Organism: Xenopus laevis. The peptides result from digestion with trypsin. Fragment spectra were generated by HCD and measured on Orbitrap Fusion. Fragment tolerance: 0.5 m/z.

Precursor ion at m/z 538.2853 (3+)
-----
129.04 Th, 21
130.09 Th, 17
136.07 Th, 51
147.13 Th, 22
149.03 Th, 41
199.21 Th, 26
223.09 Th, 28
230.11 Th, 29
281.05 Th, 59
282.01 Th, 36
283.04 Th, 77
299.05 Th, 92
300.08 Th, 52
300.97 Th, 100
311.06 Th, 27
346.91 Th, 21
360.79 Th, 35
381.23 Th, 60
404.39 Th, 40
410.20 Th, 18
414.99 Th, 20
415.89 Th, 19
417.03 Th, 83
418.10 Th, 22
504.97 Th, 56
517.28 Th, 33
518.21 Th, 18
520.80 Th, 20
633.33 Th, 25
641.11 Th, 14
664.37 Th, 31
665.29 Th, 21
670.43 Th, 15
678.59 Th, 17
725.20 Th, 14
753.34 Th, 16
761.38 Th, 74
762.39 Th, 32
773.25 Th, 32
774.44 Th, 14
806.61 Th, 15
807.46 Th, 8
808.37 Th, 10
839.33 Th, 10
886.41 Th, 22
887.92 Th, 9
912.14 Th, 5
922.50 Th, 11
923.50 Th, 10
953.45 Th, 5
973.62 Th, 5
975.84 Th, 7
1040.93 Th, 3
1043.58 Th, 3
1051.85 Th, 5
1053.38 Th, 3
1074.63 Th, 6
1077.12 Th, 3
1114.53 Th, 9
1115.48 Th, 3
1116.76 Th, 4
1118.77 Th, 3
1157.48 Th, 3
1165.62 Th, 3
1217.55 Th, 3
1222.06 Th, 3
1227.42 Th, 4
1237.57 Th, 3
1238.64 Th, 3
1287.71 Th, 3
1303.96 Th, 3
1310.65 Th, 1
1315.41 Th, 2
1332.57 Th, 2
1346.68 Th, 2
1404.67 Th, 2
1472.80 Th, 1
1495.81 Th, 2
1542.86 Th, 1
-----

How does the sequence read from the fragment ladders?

The precursor sits at m/z 538.2853 with charge 3+, so the neutral mass is 1611.834 Da.

y ladder (C-terminus first), start = water + proton (19.018):
y1 147.13: +128.11 = K/Q
y3 404.39: +257.26 = a gap, perhaps A + W, or E + K/Q, or R + T
y4 517.28: +112.89 = L/I
y5 664.37: +147.09 = F
y6 761.38: +97.01 = P
y(n) 1074.63: +313.25 = unidentified residues
From the last y ion up to MH+: 538.21 = unidentified residues

b-ion series, N-terminus onward, starting at 1.007 (a proton):
b2 311.06: +310.05 = a gap, perhaps F + Y, or M(+15.99) + Y
b3 410.20: +99.14 = V
b(n) 753.34: +343.14 = unidentified residues
b(n) 1310.65: +557.31 = unidentified residues
What remains between the final b ion and the whole peptide (MH+, less water)? 284.18 = a gap, perhaps F + H, or H + M(+15.99), or K/Q + R

b 410.20 plus y 1074.63 differs from the neutral mass plus two protons by 129.02 = E
b 753.34 plus y 1074.63 differs from the neutral mass plus two protons by 214.12 = a gap, perhaps D + V, or L/I + T
b 753.34 plus y 761.38 differs from the neutral mass plus two protons by 99.13 = V
b 1310.65 plus y 404.39 differs from the neutral mass plus two protons by 101.19 = T
b 1310.65 plus y 147.13 differs from the neutral mass plus two protons by 156.07 = R

Together the steps give [gap 310.05]VE[gap 214.12]VPFLTR(K/Q), with each open stretch written as its mass. Leu and Ile weigh the same, so both are written L.

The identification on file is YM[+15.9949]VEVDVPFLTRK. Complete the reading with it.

310.05 Da is YM[+15.9949], whose residues add up to 310.099.
214.12 Da is VD, whose residues add up to 214.095.
The whole peptide comes to 1611.833 Da, against 1611.834 measured.

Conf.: 99%
Ions assigned: 129.04 y1-H2O+; 136.07 immonium Y; 147.13 y1+; 283.04 a2+; 311.06 b2+; 381.23 y6++; 404.39 y3+; 410.20 b3+; 517.28 y4+; 664.37 y5+; 753.34 b6+; 761.38 y6+; 762.39 y6+ isotope; 1074.63 y9+; 1310.65 b11+